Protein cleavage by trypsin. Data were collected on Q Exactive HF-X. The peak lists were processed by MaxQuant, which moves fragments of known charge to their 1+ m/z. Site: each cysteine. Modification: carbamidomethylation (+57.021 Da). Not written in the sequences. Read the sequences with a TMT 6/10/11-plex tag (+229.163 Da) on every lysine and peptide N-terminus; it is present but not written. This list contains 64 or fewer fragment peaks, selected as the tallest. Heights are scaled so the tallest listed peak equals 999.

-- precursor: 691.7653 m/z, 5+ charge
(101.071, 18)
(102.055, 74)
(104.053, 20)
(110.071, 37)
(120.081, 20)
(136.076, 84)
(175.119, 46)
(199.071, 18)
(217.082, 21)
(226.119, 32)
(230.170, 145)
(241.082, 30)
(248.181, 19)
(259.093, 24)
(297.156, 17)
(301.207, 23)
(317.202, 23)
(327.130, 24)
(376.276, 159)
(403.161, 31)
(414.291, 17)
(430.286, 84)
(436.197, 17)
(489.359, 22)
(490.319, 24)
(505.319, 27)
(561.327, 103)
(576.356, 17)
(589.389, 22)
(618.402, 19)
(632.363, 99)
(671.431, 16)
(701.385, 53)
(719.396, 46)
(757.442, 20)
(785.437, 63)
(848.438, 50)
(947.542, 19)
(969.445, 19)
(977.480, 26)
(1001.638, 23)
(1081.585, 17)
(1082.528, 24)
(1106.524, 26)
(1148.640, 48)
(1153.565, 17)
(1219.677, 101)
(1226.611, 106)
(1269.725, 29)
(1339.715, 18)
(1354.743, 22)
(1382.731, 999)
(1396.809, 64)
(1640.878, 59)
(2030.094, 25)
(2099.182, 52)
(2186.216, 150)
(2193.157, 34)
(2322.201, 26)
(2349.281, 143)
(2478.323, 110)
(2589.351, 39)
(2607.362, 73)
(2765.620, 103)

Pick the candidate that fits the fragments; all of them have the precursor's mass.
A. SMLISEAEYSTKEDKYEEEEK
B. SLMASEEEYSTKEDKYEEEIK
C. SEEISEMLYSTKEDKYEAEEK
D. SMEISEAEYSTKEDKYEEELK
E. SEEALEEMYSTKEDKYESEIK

B, i.e. SLMASEEEYSTKEDKYEEEIK.

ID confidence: very high, 99%
Labelled peaks: 102.055 is Imm-E, 104.053 is Imm-M, 136.076 is Imm-Y, 230.170 is whole tag, 317.202 is b(1), 376.276 is y(1), 430.286 is b(2), 489.359 is y(2), 561.327 is b(3), 618.402 is y(3), 632.363 is b(4), 701.385 is b(5)-H2O, 719.396 is b(5), 848.438 is b(6), 977.480 is b(7), 1106.524 is b(8), 1396.809 is y(7), 1640.878 is y(9), 2099.182 is y(11), 2186.216 is y(12), 2349.281 is y(13), 2478.323 is y(14), 2589.351 is y(15)-H2O, 2607.362 is y(15)